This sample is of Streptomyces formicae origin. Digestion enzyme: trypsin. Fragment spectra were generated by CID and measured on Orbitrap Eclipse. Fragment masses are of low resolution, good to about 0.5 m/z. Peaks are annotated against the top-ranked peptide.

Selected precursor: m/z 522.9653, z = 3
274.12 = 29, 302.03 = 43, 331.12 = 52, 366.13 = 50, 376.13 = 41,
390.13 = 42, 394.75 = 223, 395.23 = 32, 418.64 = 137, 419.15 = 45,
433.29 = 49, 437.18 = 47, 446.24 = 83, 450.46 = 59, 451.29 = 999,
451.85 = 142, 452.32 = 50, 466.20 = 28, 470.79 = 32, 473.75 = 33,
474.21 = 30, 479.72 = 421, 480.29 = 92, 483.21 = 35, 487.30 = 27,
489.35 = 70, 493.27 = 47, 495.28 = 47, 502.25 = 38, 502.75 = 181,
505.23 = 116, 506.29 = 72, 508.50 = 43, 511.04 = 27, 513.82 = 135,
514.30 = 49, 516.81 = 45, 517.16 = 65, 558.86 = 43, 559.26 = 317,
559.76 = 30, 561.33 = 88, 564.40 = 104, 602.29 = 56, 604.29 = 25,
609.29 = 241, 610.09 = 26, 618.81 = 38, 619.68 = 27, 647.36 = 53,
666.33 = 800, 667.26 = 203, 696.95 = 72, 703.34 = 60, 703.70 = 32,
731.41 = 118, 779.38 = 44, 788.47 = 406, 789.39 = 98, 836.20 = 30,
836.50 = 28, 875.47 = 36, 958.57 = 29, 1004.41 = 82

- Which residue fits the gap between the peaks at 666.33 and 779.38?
  Between the peaks lies a gap of 113.05, matching leucine or isoleucine (L/I), for which the residue mass is 113.08.

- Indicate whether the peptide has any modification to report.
  Yes, namely a TMTpro tag on the N-terminus.

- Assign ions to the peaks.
  274.12  y(2) +VR
331.12  y(3) +G
446.24  y(4) +D
609.29  y(5) +Y
666.33  y(6) +G
779.38  y(7) +L
836.50  y(8) +G
418.64  y(8)^2
483.21  y(9)^2 +E
489.35  b(2) +[TMTpro]-AL
731.41  b(4) +LE
788.47  b(5) +G
394.75  b(5)^2
451.29  b(6)^2 +L
958.57  b(7) +G
479.72  b(7)^2
561.33  b(8)^2 +Y
618.81  b(9)^2 +D
647.36  b(10)^2 +G
696.95  b(11)^2 +V
667.26  y(6) M+1
789.39  b(5) M+1

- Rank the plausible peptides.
  [TMTpro]-ALLEGLGYDGVR (0.99)

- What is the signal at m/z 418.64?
  The peak at m/z 418.64 belongs to y(8)^2, i.e. the last 8 residues (GLGYDGVR), charge 2+.

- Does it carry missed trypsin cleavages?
  It has none.

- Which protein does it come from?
  DUF1697 domain-containing protein (KY5_6332, A0A291QHR4), residues 27 to 38.

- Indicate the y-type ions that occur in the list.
  y2, y3, y4, y5, y6, y7, y8 and y9.